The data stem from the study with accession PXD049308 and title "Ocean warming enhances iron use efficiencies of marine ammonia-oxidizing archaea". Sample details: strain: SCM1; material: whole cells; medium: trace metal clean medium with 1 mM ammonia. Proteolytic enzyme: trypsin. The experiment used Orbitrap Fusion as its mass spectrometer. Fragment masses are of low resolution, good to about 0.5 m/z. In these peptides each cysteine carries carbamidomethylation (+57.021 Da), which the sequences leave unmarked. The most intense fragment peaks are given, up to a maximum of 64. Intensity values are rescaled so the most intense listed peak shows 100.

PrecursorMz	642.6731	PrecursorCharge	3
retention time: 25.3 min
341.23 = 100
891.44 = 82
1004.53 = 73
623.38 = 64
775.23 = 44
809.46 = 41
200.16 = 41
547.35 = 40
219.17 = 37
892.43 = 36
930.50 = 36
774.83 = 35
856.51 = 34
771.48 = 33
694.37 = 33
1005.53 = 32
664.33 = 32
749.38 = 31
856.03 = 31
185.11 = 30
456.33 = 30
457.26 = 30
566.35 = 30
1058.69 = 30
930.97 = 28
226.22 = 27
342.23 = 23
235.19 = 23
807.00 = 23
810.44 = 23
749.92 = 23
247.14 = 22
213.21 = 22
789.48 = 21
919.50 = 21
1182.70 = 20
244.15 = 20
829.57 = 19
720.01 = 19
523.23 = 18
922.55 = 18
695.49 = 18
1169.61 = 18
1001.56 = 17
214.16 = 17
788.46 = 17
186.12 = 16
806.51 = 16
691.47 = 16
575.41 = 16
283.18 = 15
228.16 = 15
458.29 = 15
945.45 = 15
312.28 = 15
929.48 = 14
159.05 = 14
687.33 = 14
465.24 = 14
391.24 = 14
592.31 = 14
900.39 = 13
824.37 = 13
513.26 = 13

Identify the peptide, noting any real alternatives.
KFDGVSQEIIDAGPKPPQ
Estimated confidence: 99%

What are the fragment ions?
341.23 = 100 y3
891.44 = 82 b8
1004.53 = 73 b9
623.38 = 64 y6
775.23 = 44 unknown
809.46 = 41 y8
200.16 = 41 unknown
547.35 = 40 b5
219.17 = 37 unknown
892.43 = 36 b8 13C
930.50 = 36 unknown
774.83 = 35 unknown
856.51 = 34 unknown
771.48 = 33 unknown
694.37 = 33 y7
1005.53 = 32 b9 13C
664.33 = 32 unknown
749.38 = 31 unknown
856.03 = 31 unknown
185.11 = 30 unknown
456.33 = 30 unknown
457.26 = 30 unknown
566.35 = 30 y5
1058.69 = 30 unknown
930.97 = 28 unknown
226.22 = 27 unknown
342.23 = 23 unknown
235.19 = 23 y4^2
807.00 = 23 unknown
810.44 = 23 y8 13C
749.92 = 23 unknown
247.14 = 22 unknown
213.21 = 22 unknown
789.48 = 21 unknown
919.50 = 21 unknown
1182.70 = 20 unknown
244.15 = 20 y2
829.57 = 19 unknown
720.01 = 19 unknown
523.23 = 18 unknown
922.55 = 18 y9
695.49 = 18 y7 13C
1169.61 = 18 unknown
1001.56 = 17 unknown
214.16 = 17 unknown
788.46 = 17 unknown
186.12 = 16 unknown
806.51 = 16 unknown
691.47 = 16 unknown
575.41 = 16 unknown
283.18 = 15 unknown
228.16 = 15 unknown
458.29 = 15 unknown
945.45 = 15 unknown
312.28 = 15 y6^2
929.48 = 14 unknown
159.05 = 14 unknown
687.33 = 14 unknown
465.24 = 14 unknown
391.24 = 14 b3
592.31 = 14 unknown
900.39 = 13 unknown
824.37 = 13 unknown
513.26 = 13 unknown

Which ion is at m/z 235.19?
It is y4^2 at m/z 235.19: the last 4 residues (KPPQ), charge 2+.